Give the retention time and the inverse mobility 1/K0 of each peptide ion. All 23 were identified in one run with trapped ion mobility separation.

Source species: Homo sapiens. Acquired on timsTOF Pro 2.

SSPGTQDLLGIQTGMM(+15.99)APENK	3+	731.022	70.4	0.980
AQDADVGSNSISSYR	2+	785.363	42.2	1.031
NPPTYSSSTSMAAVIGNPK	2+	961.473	61.3	1.177
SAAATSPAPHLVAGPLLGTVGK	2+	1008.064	70.1	1.239
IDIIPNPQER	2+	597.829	60.1	0.931
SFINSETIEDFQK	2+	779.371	70.2	1.043
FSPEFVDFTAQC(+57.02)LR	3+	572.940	84.4	0.885
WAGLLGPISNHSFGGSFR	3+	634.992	80.7	0.894
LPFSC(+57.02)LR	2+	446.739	58.0	0.834
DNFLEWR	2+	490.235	70.2	0.831
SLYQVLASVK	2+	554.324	73.4	0.914
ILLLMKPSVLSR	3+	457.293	73.0	0.831
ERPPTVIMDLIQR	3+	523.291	75.9	0.823
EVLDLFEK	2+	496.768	71.6	0.861
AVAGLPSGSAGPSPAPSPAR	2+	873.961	52.9	1.104
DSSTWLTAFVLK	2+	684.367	97.8	0.985
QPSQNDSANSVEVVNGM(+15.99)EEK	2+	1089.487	40.0	1.201
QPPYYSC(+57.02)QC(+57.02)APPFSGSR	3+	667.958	57.7	0.917
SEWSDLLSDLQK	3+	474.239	89.0	0.787
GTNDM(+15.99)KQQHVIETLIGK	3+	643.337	53.0	0.891
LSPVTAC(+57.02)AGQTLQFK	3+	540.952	64.6	0.853
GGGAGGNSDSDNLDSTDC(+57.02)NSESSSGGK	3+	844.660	28.9	0.953
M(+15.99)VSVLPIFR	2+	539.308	78.3	0.888